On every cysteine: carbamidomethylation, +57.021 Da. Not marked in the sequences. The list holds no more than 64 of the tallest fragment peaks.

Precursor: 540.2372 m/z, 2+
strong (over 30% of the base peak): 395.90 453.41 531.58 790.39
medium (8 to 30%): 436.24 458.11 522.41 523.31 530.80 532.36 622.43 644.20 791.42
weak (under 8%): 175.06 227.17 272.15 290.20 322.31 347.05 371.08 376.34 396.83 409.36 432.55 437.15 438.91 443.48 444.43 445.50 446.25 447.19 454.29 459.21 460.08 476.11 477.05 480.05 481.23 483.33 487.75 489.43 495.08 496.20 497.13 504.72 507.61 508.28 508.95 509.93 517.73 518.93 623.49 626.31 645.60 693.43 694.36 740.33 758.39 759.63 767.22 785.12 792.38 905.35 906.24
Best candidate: SSDPAWNM(+15.99)R (confidence 99%)
Calculated monoisotopic mass: 1078.4502 Da
Error: +8.9 ppm
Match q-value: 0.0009
Species: Serendipita vermifera
Precursor neutral mass: 1078.460 Da
What each peak is: y6²⁺ at 395.90; p-H2O²⁺ at 531.58; y7²⁺ at 453.41; y6 at 790.39; y3 at 436.24; y4 at 622.43; y6 13C at 791.42; b6 at 644.20; b5 at 458.11; b3-H2O at 272.15; b3 at 290.20; y4 13C at 623.49; y5 at 693.43; b7-H2O at 740.33; y2 at 322.31; y3 13C at 437.15; b7 at 758.39; y5 13C at 694.36; b5 13C at 459.21; b6-H2O at 626.31

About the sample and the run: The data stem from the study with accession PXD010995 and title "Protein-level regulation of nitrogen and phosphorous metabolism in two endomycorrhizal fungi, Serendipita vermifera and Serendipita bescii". Sample organism: Serendipita vermifera MAFF 305830. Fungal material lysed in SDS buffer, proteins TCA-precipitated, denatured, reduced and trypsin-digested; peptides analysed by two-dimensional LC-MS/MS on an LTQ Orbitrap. Experimental condition: method: 2D LC-MS/MS, LTQ Orbitrap. Enzyme used for proteolysis: trypsin. The fragment scans are low resolution (about ±0.5 m/z).